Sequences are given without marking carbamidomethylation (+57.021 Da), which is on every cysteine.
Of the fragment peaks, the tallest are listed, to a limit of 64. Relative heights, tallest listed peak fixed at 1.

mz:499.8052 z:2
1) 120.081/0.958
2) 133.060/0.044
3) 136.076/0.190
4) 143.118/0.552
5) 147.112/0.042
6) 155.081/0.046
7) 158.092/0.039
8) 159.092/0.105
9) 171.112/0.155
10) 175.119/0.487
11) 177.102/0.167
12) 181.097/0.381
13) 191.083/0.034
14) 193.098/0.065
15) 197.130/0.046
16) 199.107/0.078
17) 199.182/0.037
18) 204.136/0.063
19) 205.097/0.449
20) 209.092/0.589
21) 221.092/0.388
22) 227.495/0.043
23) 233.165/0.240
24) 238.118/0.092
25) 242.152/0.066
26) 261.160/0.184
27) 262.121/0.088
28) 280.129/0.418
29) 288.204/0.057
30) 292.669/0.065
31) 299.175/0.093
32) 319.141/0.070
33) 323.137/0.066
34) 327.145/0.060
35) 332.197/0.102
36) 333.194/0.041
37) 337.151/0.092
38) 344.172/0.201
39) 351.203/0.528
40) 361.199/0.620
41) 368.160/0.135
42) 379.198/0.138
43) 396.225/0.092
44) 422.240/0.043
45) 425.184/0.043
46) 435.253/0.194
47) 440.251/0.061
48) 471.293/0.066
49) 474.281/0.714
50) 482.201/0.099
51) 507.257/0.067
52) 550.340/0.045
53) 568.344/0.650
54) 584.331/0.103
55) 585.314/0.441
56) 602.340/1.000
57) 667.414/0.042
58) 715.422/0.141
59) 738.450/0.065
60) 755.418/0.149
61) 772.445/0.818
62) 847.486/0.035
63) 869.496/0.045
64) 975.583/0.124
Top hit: LFAVPPNLK
ID confidence: confident, 99%
Calculated mass: 997.5961 Da | Bond coverage: 5 of 8 | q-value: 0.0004 | Taxon: Bos taurus | Measured neutral mass: 997.596 Da | Order not shown by the fragments: L1-F2, P6-L8
Matched peaks:
immonium F	120.081
y1	147.112
a2	233.165
b2	261.160
b3	332.197
y4	471.293
y5	568.344
y6	667.414
y7	738.450

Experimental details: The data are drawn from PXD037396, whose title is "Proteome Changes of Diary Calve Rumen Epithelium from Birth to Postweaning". The sample under study is from Bos taurus. Conditions of this sample: strain: Holstein; material: rumen epithelium. The sample was digested using trypsin. Spectra from Q Exactive HF, fragmentation method HCD.